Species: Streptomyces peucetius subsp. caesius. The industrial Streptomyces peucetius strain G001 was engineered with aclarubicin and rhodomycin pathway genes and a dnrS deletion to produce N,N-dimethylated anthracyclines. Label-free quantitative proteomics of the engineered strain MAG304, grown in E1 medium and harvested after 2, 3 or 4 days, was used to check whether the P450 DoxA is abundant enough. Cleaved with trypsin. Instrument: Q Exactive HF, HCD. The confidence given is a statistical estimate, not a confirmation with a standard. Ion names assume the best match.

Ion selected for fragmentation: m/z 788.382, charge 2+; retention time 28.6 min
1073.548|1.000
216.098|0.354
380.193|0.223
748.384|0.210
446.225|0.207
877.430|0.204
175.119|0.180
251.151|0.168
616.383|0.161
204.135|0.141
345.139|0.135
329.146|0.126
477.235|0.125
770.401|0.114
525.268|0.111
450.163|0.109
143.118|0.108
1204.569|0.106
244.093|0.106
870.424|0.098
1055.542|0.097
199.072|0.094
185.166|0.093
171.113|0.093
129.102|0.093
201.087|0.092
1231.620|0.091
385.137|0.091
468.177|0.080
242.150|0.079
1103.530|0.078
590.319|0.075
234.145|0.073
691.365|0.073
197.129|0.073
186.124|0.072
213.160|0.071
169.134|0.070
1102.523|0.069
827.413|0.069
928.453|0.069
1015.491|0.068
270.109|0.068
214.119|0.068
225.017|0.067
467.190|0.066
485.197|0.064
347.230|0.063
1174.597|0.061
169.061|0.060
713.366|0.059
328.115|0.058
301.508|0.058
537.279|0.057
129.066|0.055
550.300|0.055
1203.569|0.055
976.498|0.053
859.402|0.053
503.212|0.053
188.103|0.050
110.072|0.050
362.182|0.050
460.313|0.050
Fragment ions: 204.135 y2 +GK | 477.235 y5 +SAD | 590.319 y6 +L | 691.365 y7 +T | 748.384 y8 +G | 877.430 y9 +E | 976.498 y10 +V | 1073.548 y11 +P | 537.279 y11²⁺ | 1174.597 y12 +T | 1231.620 y13 +G | 216.098 b2 +TN | 345.139 b3 +E | 503.212 b5 +GT | 129.102 y1-H2O | 186.124 y2-H2O | 1055.542 y11-H2O | 199.072 b2-NH3 | 328.115 b3-NH3 | 385.137 b4-NH3 | 485.197 b5-H2O | 188.103 a2 | 169.134 PV-CO internal | 197.129 PV internal | 244.093 NE internal
Top candidate: TNEGTPVEGTLSADGK
ID confidence: 0.99
Mods: none
Elemental formula: C64H106N18O28
Calculated monoisotopic mass: 1574.7424 Da
Measured neutral mass: 1574.749 Da
Peptide ends: one end was not made by the enzyme
Order not shown by the fragments: T1-N2, S12-D14, G15-K16